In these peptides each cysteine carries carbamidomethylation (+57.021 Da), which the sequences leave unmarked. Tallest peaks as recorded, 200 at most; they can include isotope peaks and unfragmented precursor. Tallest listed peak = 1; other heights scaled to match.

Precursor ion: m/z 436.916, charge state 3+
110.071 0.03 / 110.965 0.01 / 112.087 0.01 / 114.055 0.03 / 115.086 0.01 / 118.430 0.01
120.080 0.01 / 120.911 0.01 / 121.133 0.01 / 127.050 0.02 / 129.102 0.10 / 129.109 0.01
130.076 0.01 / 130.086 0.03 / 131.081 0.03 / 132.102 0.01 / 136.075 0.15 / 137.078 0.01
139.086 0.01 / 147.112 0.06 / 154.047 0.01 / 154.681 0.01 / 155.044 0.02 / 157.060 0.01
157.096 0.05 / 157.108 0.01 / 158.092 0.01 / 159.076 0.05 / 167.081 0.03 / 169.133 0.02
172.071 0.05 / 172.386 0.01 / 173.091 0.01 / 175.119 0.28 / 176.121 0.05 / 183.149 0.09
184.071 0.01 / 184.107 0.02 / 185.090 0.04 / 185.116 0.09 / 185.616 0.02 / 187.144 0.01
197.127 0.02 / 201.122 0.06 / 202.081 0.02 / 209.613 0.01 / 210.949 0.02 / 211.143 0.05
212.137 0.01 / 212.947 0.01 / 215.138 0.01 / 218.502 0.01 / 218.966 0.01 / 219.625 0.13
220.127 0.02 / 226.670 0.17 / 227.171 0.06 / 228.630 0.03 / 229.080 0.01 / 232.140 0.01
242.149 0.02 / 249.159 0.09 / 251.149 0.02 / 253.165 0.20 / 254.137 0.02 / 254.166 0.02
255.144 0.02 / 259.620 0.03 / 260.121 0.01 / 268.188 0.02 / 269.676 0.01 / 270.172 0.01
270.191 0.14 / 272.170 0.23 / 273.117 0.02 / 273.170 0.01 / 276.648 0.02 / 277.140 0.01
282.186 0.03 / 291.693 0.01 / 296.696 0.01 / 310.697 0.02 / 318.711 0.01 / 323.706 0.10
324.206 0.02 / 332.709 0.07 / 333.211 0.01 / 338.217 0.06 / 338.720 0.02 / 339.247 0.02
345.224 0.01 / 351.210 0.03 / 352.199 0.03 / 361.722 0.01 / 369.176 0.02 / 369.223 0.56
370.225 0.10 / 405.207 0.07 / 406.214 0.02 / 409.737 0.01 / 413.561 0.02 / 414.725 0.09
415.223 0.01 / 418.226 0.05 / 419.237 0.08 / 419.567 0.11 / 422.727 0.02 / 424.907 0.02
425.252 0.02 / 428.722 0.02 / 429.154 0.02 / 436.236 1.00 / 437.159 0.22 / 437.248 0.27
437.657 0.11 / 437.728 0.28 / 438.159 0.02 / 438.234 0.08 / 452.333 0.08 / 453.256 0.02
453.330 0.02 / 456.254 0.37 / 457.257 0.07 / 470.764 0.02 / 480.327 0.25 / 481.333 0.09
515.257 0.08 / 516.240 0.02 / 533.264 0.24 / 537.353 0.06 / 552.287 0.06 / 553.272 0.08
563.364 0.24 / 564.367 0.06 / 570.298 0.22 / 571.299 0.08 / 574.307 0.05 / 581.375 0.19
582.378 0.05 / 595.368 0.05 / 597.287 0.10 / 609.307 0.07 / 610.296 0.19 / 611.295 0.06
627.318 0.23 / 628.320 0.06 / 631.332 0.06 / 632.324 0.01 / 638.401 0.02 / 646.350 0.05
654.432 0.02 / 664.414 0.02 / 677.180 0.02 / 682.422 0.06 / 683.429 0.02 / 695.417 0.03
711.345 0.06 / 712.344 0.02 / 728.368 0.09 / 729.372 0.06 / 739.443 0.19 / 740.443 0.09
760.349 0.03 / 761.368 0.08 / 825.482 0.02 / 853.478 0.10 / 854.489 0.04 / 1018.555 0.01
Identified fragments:
175.119,y(1)
272.170,y(2)
369.223,y(3)
185.116,y(3)^2
456.254,y(4)
228.630,y(4)^2
570.298,y(5)
627.318,y(6)
728.368,y(7)
270.191,b(2)
480.327,b(4)
581.375,b(5)
682.422,b(6)
739.443,b(7)
853.478,b(8)
470.764,b(9)^2
157.108,y(1)-H2O
158.092,y(1)-NH3
255.144,y(2)-NH3
351.210,y(3)-H2O
352.199,y(3)-NH3
219.625,y(4)-H2O^2
552.287,y(5)-H2O
553.272,y(5)-NH3
276.648,y(5)-H2O^2
277.140,y(5)-NH3^2
609.307,y(6)-H2O
610.296,y(6)-NH3
711.345,y(7)-NH3
253.165,b(2)-NH3
563.364,b(5)-H2O
282.186,b(5)-H2O^2
664.414,b(6)-H2O
332.709,b(6)-H2O^2
339.247,a(3)
452.333,a(4)
131.081,TG-CO internal
157.096,SP-CO internal
159.076,TG internal
167.081,SP-H2O internal
172.071,GN internal
183.149,PI-CO internal
184.071,NS-H2O internal
185.090,SP internal
187.144,IT-CO internal
197.127,IT-H2O internal
202.081,NS internal
211.143,PI internal
215.138,IT internal
260.121,TTG internal
273.117,TGN internal
112.087,Imm-R-NH3
176.121,y(1) isotope
185.616,y(3)^2 isotope
220.127,y(4)-H2O^2 isotope
254.166,b(2)-NH3 isotope
333.211,b(6)-H2O^2 isotope
370.225,y(3) isotope
457.257,y(4) isotope
481.333,b(4) isotope
564.367,b(5)-H2O isotope
571.299,y(5) isotope
582.378,b(5) isotope
611.295,y(6)-NH3 isotope
628.320,y(6) isotope
683.429,b(6) isotope
712.344,y(7)-NH3 isotope
729.372,y(7) isotope
740.443,b(7) isotope
854.489,b(8) isotope
Candidate peptides:
1. IRPITTGNSPPR, 0.99
Elemental formula: C56H97N19O17
Calculated monoisotopic mass: 1307.7310 Da
Intensity explained: 54%
Backbone bonds with an ion: 9 of 11
Protein match: Replication protein A 70 kDa DNA-binding subunit (RPA1, P27694)
Protein positions: 30-41
Precursor neutral mass: 1307.726 Da
Order not shown by the fragments: I1-R2, P3-I4

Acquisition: Organism(s): Homo sapiens. Fragmentation = HCD.